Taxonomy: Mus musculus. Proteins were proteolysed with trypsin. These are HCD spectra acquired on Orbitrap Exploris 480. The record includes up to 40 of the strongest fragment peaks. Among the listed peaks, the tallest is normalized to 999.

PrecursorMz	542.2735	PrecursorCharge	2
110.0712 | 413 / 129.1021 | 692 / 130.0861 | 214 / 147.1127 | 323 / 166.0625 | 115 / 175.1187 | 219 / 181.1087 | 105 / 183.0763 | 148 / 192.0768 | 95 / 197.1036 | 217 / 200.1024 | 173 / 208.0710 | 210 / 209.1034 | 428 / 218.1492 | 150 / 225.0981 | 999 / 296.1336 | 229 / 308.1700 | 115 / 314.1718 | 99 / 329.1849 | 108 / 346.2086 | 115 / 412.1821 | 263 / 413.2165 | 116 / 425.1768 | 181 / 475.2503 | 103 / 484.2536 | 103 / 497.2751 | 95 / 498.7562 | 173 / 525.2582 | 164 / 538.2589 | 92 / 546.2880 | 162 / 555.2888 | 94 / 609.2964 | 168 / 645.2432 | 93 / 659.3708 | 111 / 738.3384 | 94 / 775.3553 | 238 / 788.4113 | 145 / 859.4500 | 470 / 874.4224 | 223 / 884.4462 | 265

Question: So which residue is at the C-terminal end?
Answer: It is lysine (K).

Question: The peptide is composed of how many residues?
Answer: A total of 10 residues.

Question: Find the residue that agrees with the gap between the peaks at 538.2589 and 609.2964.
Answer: The spacing comes out at 71.0375. That corresponds to alanine (A), residue mass 71.0371.

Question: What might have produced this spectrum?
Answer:
#1 SHAEIAEQAK - high

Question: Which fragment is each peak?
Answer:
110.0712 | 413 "H immonium" / 129.1021 | 692 "y1-H2O" / 130.0861 | 214 "y1-NH3" / 147.1127 | 323 "y1" / 166.0625 | 115 "?" / 175.1187 | 219 "?" / 181.1087 | 105 "internal-HA-CO" / 183.0763 | 148 "?" / 192.0768 | 95 "?" / 197.1036 | 217 "a2" / 200.1024 | 173 "internal-QA" / 208.0710 | 210 "?" / 209.1034 | 428 "internal-HA" / 218.1492 | 150 "y2" / 225.0981 | 999 "b2" / 296.1336 | 229 "b3" / 308.1700 | 115 "?" / 314.1718 | 99 "internal-AEI" / 329.1849 | 108 "y3-NH3" / 346.2086 | 115 "y3" / 412.1821 | 263 "?" / 413.2165 | 116 "?" / 425.1768 | 181 "b4" / 475.2503 | 103 "y4" / 484.2536 | 103 "?" / 497.2751 | 95 "?" / 498.7562 | 173 "y9++" / 525.2582 | 164 "?" / 538.2589 | 92 "b5" / 546.2880 | 162 "y5" / 555.2888 | 94 "?" / 609.2964 | 168 "b6" / 645.2432 | 93 "?" / 659.3708 | 111 "y6" / 738.3384 | 94 "b7" / 775.3553 | 238 "?" / 788.4113 | 145 "y7" / 859.4500 | 470 "y8" / 874.4224 | 223 "?" / 884.4462 | 265 "?"

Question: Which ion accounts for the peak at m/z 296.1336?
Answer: m/z 296.1336 is labelled b3, which refers to the first 3 residues (SHA), charge 1+.

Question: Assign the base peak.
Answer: The signal at m/z 225.0981 is annotated b2: the first 2 residues (SH), charge 1+.

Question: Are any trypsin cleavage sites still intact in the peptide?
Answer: Missed sites: 0.